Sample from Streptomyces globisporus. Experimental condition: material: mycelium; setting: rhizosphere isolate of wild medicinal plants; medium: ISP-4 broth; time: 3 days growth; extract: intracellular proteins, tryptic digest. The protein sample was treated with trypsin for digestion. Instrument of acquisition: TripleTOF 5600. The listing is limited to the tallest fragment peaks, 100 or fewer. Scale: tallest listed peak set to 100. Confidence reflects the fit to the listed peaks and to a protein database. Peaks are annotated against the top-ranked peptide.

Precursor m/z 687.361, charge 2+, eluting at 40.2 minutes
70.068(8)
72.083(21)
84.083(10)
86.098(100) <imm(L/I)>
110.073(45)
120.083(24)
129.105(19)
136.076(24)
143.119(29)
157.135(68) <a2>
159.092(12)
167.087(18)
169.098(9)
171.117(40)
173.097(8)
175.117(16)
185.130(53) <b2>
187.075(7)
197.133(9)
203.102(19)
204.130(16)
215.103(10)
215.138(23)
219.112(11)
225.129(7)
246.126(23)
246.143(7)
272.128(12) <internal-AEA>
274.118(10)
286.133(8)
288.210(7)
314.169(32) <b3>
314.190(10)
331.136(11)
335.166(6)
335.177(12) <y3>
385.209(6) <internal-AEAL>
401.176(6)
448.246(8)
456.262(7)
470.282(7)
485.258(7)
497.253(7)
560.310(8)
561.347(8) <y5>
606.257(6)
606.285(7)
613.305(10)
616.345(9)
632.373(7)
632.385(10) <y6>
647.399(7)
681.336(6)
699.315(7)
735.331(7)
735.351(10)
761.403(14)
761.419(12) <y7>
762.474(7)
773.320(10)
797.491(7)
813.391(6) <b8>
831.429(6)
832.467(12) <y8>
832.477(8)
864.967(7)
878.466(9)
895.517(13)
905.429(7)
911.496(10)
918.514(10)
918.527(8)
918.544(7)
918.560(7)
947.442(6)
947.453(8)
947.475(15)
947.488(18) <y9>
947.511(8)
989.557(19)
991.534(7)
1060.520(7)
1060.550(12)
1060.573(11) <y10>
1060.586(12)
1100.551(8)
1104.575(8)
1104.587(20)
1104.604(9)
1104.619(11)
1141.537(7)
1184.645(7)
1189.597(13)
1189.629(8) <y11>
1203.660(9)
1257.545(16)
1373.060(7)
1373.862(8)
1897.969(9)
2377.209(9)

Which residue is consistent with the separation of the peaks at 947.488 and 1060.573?
The gap comes to 113.085. The residue that fits is leucine or isoleucine (L/I), residue mass 113.084.

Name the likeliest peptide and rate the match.
ALEIDAEALLMGK
Estimated probability: 0.90

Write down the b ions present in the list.
b2, b3 and b8.

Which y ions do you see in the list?
y3, y5, y6, y7, y8, y9, y10 and y11.

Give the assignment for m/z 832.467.
The identity of the m/z 832.467 peak is y8: the last 8 residues (AEALLMGK), charge 1+.

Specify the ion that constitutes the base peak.
m/z 86.098 corresponds to imm(L/I), i.e. the immonium ion of leucine or isoleucine.